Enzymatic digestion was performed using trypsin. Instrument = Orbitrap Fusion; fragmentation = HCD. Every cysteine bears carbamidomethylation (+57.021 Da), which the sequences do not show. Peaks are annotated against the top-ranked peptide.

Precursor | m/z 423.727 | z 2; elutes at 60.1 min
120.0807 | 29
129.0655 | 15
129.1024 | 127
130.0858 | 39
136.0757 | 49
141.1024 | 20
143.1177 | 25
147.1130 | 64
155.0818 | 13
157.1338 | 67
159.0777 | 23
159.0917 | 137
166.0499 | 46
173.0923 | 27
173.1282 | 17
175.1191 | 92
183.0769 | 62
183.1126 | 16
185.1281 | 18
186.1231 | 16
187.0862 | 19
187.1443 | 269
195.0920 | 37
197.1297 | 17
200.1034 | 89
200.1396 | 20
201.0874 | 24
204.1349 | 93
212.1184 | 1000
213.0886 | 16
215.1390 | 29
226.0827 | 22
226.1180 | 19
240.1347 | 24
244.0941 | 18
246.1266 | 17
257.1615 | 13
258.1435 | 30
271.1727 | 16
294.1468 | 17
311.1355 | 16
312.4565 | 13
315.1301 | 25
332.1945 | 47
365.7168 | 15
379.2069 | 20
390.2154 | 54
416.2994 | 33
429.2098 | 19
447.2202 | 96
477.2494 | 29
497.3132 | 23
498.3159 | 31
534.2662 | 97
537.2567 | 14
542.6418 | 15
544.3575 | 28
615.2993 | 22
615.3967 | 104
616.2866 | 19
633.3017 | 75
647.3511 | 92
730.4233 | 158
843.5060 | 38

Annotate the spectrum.
147.1130 [y1 +K]; 204.1349 [y2 +G]; 390.2154 [y3 +W]; 477.2494 [y4 +S]; 534.2662 [y5 +G]; 647.3511 [y6 +L]; 200.1034 [b2 +AQ]; 129.1024 [y1-H2O]; 130.0858 [y1-NH3]; 186.1231 [y2-H2O]; 379.2069 [y7-H2O 2+]; 183.0769 [b2-NH3]; 240.1347 [internal-LGS-H2O]; 258.1435 [internal-LGS]; 159.0917 [Imm-W]

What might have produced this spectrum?
AQLGSWGK - 99%
Likely co-fragmented peptide: LAENIDAQLKR (3+), giving 175.1191 [y1]; 185.1281 [b2]; 416.2994 [y3]; 544.3575 [y4]; 615.3967 [y5]; 730.4233 [y6]; 843.5060 [y7]